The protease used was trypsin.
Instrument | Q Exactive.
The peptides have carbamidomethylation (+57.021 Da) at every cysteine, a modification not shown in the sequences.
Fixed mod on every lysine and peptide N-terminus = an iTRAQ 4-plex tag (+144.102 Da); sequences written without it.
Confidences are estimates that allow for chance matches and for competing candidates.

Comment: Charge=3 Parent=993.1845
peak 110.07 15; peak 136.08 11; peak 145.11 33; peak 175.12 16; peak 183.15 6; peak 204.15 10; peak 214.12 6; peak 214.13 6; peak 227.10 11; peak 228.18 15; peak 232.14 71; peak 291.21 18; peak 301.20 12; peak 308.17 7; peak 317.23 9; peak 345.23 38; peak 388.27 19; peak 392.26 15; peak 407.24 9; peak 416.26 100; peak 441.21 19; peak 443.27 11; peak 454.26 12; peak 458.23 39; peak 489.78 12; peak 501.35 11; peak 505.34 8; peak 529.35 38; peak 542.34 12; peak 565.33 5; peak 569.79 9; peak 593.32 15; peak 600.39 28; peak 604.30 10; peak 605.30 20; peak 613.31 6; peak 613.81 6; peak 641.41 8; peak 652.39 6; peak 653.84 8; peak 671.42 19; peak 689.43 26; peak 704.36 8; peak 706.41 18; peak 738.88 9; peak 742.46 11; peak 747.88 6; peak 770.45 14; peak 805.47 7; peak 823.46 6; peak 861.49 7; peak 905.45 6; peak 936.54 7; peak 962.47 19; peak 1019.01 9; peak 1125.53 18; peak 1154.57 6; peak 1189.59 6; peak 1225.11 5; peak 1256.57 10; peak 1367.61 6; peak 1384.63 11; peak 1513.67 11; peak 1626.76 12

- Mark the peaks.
  y1 +R	175.12
y4 +PEG	458.23
y5 +F	605.30
y8 +SNV	905.45
y9 +G	962.47
y10 +Y	1125.53
y11 +M	1256.57
y12 +Q	1384.63
y13 +E	1513.67
y14 +L	1626.76
y20(2+)	1189.59
y21(2+) +A	1225.11
b1 +S	232.14
b2 +L	345.23
b3 +A	416.26
b4 +L	529.35
b5 +A	600.39
b6 +A	671.42
b7 +A	742.46
b14(2+)	861.49
y2-18	214.13
y4-17	441.21
y12-17	1367.61
a1	204.15
a2	317.23
a3	388.27
a4	501.35
internal NV	214.12
internal PE	227.10
internal EHKL	652.39
imm. H	110.07
imm. Y	136.08
cleaved tag	145.11

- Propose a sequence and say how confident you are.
  SLALAAAAEHKLEQMYGSNVFPEGR (confidence 99%)

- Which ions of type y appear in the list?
  y1, y4, y5, y8, y9, y10, y11, y12, y13, y14, y20 and y21.

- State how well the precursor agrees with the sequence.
  m/z calculated: 993.1863. Resulting error: -1.8 ppm.